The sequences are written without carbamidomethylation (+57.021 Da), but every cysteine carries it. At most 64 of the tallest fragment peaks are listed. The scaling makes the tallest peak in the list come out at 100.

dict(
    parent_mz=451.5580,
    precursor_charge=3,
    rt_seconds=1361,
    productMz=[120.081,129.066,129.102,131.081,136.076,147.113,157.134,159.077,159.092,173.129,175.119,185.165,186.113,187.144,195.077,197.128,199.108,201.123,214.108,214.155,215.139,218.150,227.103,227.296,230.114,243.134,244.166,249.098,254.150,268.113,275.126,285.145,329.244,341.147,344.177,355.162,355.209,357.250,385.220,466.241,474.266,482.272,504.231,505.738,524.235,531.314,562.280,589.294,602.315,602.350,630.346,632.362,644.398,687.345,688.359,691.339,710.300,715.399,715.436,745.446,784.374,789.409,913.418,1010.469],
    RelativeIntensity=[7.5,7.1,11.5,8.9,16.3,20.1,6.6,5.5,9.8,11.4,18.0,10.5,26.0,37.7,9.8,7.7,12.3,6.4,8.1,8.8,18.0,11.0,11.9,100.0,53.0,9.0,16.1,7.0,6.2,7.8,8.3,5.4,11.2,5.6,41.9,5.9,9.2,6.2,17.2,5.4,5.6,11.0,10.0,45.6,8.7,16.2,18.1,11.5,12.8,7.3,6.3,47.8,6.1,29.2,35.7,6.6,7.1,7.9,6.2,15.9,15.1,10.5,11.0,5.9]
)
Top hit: TQIPENWEHAK
P(correct): 99%
Other contenders: nothing close
Monoisotopic mass: 1351.6521 Da; Precursor error: +0.1 ppm; Backbone bonds with an ion: 7 of 10; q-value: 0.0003; Species: Homo sapiens; Observed mass: 1351.652 Da; Order taken from the database: T1-Q2, N6-E8
Peak labels:
mz,ion
129.102,y1-H2O
147.113,y1
159.092,immonium W
201.123,y2-NH3
218.150,y2
230.114,b2
341.147,internal PEN
355.209,y3
466.241,y4-H2O
505.738,y8(2+)
562.280,y9(2+)
784.374,y6
913.418,y7
1010.469,y8

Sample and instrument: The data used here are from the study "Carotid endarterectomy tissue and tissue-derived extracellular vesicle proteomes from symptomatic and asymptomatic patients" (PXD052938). The sample analysed here came from Homo sapiens. The proteins had been digested by trypsin. Acquired on Orbitrap Exploris 480 with HCD.